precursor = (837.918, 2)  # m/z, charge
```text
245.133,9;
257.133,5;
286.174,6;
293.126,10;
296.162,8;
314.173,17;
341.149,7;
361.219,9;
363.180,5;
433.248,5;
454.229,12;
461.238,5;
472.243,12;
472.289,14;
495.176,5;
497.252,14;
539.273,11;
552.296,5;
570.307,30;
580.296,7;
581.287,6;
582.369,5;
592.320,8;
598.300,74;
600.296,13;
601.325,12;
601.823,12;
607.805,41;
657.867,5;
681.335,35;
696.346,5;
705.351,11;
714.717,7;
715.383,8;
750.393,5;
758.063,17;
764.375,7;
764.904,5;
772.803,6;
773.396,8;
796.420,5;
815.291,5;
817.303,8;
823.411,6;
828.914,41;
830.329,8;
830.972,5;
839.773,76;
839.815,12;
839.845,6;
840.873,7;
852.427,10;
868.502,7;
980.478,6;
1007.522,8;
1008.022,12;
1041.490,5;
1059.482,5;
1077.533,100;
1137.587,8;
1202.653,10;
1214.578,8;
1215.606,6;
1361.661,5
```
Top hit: EAIFHPQFQTDVSR
Confidence in the match: 99%
Competing matches: none
Mods: none
Share of listed intensity explained: 55%
Bonds covered: 9 of 13
Precursor neutral mass: 1673.821 Da
Peak labels: 361.219 (y3), 705.351 (y6), 852.427 (y7), 980.478 (y8), 1077.533 (y9), 539.273 (y9^2), 1214.578 (y10), 607.805 (y10^2), 1361.661 (y11), 681.335 (y11^2), 773.396 (y13^2), 314.173 (b3), 461.238 (b4), 598.300 (b5), 823.411 (b7), 600.296 (b10^2), 764.375 (y13-18^2), 296.162 (b3-18), 580.296 (b5-18), 286.174 (a3), 433.248 (a4), 570.307 (a5), 828.914 (parent-18^2), 363.180 (int. HPQ)

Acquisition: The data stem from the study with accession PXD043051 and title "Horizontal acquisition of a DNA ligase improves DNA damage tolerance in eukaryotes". Organism(s): Adineta vaga. The sample: material: whole animal soluble protein extract. The proteins underwent trypsin digestion. Spectrometer: timsTOF Pro.